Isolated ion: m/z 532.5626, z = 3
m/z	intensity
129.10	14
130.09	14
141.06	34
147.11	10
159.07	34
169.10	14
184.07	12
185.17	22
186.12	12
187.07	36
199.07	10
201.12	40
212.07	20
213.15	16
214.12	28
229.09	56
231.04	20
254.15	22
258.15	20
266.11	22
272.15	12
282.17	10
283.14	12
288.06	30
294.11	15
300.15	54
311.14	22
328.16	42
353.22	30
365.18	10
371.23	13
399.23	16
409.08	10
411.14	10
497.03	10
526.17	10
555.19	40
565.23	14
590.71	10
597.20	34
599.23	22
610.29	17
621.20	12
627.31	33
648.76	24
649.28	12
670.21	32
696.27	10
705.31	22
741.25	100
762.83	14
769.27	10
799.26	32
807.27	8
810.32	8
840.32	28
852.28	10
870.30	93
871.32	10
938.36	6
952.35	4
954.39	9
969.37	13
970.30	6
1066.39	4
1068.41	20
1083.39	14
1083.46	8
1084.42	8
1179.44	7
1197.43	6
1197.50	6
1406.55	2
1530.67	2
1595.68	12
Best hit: ADLVNNVADC[+305.0682]EK
Match probability: 90%
Mods: glutathionylation on C10 | Elemental formula: C62H102N18O27S2 | Intensity explained: 39% | Backbone bonds with an ion: 9 of 11 | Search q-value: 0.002
Fragment matches: 870.30 y5, 300.15 b3, 328.16 int(VNN), 187.07 b2, 159.07 a2, 627.31 b6, 799.26 y4, 648.76 y9++, 705.31 y10++, 599.23 y8++, 258.15 y2-H2O, 610.29 b6-NH3, 399.23 b4, 1083.39 y7, 129.10 y1-H2O, 130.09 y1-NH3, 762.83 y11++, 371.23 a4, 969.37 y6, 147.11 y1, 590.71 y8-NH3++, 852.28 y5-H2O, 1179.44 y8-H2O, 952.35 y6-NH3, 1066.39 y7-NH3

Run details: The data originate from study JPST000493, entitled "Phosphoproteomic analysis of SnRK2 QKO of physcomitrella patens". Phosphopeptide analysis by LC-MS/MS on a TripleTOF 5600; identification with Mascot and label-free quantification with Skyline. Sample details: organism: Physcomitrella patens. The digest was prepared with trypsin. Instrument | TripleTOF 5600.